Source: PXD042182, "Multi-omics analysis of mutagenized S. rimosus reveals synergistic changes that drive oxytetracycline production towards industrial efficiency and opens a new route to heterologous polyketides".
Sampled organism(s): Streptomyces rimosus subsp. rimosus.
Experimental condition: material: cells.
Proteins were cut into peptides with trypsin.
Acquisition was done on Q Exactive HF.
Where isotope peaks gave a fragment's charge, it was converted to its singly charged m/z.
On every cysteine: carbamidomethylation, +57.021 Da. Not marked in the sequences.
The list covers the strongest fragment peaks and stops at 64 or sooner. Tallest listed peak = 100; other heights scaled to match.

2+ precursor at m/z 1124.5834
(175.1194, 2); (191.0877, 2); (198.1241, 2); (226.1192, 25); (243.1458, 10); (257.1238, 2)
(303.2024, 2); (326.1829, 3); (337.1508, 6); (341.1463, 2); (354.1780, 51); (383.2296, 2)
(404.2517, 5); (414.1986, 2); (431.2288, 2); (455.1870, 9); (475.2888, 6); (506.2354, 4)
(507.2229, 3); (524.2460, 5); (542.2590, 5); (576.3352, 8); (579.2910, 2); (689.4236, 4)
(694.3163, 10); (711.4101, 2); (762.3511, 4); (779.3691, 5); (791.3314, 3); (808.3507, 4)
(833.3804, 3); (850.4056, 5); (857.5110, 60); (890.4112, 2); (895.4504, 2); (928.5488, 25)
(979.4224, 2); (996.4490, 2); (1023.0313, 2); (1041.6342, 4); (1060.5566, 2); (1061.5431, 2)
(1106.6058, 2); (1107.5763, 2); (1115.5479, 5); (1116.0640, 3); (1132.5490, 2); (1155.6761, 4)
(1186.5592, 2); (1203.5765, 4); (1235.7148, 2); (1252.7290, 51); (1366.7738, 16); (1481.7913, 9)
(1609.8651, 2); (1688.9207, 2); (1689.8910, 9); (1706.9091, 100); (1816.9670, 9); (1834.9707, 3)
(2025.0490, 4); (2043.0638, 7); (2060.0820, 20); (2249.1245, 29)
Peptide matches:
- STPQQPQDNPNLAPALTATGVK [99%]
Mods: none
Elemental formula: C96H158N28O34
Explained intensity: 80%
Protein: Secreted protein (SRIMR7_30095, A0ABY3Z7W2)
Measured neutral mass: 2247.152 Da
Order taken from the database: S1-T2, P3-Q4, P14-A15, G20-K22
Peaks accounted for:
ion	m/z
y3	303.2024
y4	404.2517
y5	475.2888
y6	576.3352
y7	689.4236
y9	857.5110
y10	928.5488
y11	1041.6342
y12	1155.6761
y13	1252.7290
y14	1366.7738
y15	1481.7913
y16	1609.8651
y17	1706.9091
y18	1834.9707
y20	2060.0820
b4	414.1986
b5	542.2590
b9	996.4490
y17-NH3	1689.8910
y18-H2O	1816.9670
y20-NH3	2043.0638
b5-H2O	524.2460
b9-NH3	979.4224
precursor-NH3(2+)	1116.0640
internal PQ-CO	198.1241
internal PQ	226.1192
internal QQ	257.1238
internal PQD	341.1463
internal PQQ	354.1780
internal PALT	383.2296
internal PQDN	455.1870
internal PQQPQ	579.2910
internal PQQPQD	694.3163